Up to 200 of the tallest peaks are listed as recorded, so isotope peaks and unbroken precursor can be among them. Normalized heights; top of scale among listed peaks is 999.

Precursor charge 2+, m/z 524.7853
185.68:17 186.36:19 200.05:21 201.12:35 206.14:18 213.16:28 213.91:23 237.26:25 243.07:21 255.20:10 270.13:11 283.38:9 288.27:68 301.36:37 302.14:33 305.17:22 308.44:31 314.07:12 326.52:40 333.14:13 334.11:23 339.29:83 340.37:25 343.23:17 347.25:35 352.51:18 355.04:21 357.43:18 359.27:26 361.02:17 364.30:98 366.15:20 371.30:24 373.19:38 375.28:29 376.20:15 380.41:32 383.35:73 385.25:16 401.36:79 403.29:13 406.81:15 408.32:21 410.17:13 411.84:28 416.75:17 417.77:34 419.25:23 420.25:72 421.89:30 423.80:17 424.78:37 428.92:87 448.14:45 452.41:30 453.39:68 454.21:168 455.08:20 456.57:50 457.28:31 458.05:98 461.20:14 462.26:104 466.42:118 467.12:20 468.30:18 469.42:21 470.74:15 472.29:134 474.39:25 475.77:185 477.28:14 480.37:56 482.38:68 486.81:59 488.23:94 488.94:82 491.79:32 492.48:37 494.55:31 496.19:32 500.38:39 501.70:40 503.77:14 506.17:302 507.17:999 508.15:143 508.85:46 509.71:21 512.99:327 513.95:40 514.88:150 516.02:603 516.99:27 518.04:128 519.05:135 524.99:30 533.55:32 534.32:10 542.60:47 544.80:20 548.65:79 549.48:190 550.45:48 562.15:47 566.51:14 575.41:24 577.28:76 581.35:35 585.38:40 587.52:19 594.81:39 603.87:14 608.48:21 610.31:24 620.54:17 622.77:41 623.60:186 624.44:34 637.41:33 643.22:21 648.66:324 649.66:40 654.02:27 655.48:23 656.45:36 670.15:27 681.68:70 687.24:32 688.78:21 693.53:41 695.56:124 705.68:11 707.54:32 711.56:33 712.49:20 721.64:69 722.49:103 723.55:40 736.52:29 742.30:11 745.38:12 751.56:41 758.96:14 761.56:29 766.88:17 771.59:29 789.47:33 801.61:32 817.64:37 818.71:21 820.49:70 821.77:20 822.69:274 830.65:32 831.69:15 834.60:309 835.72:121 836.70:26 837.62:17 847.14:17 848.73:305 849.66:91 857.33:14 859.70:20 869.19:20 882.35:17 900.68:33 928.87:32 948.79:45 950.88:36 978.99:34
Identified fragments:
- 462.26: y4
- 549.48: y5
- 648.66: y6
- 848.73: y8
- 401.36: b4
- 500.38: b5
- 383.35: b4-H2O
- 516.02: precursor-H2O++
- 550.45: y5 isotope
- 649.66: y6 isotope
- 849.66: y8 isotope
Suggested sequence: AESIVSSSIR
Match confidence: 99%
Calculated mass: 1047.5560 Da
Error: +0.0 ppm
Share of listed intensity explained: 18%
Bonds covered: 4 of 9
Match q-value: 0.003
Observed mass: 1047.556 Da

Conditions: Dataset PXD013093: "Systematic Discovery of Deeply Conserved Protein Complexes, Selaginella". The sample material stems from Selaginella moellendorffii. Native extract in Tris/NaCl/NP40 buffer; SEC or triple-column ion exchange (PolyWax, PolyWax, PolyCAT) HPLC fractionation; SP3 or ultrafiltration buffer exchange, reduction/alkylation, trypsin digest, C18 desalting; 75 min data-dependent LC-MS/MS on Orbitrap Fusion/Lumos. Conditions of this sample: run type: fraction series; material: green tissue; extract: native protein extract, size exclusion chromatography; fraction: SEC fraction 40. Protein digestion was performed with trypsin. Instrument: Orbitrap Fusion Lumos. The fragment scans are low resolution (about ±0.5 m/z).